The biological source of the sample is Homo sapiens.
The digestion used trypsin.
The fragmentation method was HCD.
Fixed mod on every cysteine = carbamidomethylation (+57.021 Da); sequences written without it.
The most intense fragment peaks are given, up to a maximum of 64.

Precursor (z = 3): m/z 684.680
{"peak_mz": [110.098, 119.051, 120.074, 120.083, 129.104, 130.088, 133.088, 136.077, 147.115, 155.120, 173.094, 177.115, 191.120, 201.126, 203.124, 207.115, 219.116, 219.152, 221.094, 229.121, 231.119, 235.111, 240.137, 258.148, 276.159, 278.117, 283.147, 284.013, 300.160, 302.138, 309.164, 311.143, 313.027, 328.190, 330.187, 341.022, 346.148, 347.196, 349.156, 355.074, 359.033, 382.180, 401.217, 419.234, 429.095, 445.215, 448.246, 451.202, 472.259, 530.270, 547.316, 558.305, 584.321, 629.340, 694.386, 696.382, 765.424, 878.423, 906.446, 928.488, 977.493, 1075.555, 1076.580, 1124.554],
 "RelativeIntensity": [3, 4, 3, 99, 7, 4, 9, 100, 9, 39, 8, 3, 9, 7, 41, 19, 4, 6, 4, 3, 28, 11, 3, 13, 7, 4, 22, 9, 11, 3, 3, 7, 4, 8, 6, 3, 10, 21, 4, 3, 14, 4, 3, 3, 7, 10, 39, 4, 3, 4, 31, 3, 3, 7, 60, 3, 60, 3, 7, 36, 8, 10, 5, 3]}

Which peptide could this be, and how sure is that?
VMVDIAYGGAFYAFVTAEK
Certainty: almost certain

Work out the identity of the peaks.
- y1, 147.115
- y2, 276.159
- y3, 347.196
- y4, 448.246
- y5, 547.316
- y6, 694.386
- y7, 765.424
- y8, 928.488
- y9, 1075.555
- b2, 231.119
- b3, 330.187
- b4, 445.215
- b5, 558.305
- b6, 629.340
- b9, 906.446
- b10, 977.493
- b11, 1124.554
- y1-H2O, 129.104
- y1-NH3, 130.088
- y2-H2O, 258.148
- a2, 203.124
- internal TA, 173.094
- internal AF-CO, 191.120
- internal VT, 201.126
- internal AY-CO, 207.115
- internal AF, 219.116
- internal YG, 221.094
- internal DI, 229.121
- internal AY, 235.111
- internal YGG, 278.117
- internal FY-CO, 283.147
- internal DIA, 300.160
- internal TAE, 302.138
- internal FY, 311.143
- internal VDI, 328.190
- internal MVD, 346.148
- internal AYGG, 349.156
- internal AFY, 382.180
- internal AFVT, 419.234
- imm. F, 120.083
- imm. Y, 136.077

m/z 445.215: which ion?
The peak at m/z 445.215 is the ion b4, which here means the first 4 residues (VMVD), charge 1+.

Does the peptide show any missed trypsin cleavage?
No site was missed.

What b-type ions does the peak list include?
b2, b3, b4, b5, b6, b9, b10 and b11.